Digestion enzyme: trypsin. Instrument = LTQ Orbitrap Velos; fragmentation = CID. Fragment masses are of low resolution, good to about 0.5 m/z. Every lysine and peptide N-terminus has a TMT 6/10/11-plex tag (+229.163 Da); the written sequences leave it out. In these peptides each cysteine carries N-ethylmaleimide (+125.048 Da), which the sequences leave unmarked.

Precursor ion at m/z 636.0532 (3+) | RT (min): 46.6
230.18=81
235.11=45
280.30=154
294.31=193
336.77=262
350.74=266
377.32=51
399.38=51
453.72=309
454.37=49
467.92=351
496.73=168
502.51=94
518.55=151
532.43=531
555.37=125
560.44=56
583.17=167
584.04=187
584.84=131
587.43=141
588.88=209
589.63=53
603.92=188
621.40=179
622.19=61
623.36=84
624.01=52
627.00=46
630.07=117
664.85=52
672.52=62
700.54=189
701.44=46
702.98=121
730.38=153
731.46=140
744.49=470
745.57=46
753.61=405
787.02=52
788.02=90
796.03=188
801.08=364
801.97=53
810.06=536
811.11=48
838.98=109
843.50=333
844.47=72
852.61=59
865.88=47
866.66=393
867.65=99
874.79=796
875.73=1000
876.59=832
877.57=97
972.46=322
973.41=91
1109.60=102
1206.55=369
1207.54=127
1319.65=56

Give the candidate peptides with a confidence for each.
KLPHELCTLIR
Chance of being right: 99%

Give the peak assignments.
m/z 502.51: y4
m/z 730.38: y5
m/z 843.50: y6
m/z 972.46: y7
m/z 1109.60: y8
m/z 555.37: y8^2
m/z 1206.55: y9
m/z 603.92: y9^2
m/z 1319.65: y10
m/z 587.43: b1
m/z 294.31: b1^2
m/z 700.54: b2
m/z 350.74: b2^2
m/z 399.38: b3^2
m/z 467.92: b4^2
m/z 532.43: b5^2
m/z 588.88: b6^2
m/z 702.98: b7^2
m/z 753.61: b8^2
m/z 810.06: b9^2
m/z 866.66: b10^2
m/z 744.49: b8-H2O^2
m/z 801.08: b9-H2O^2
m/z 672.52: a2
m/z 630.07: parent-H2O^3
m/z 701.44: b2 M+1
m/z 844.47: y6 M+1
m/z 973.41: y7 M+1
m/z 1207.54: y9 M+1

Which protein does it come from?
Mitochondrial-processing peptidase subunit alpha (Pmpca, Q9DC61), residues 459 to 469.

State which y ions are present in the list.
y4, y5, y6, y7, y8, y9 and y10.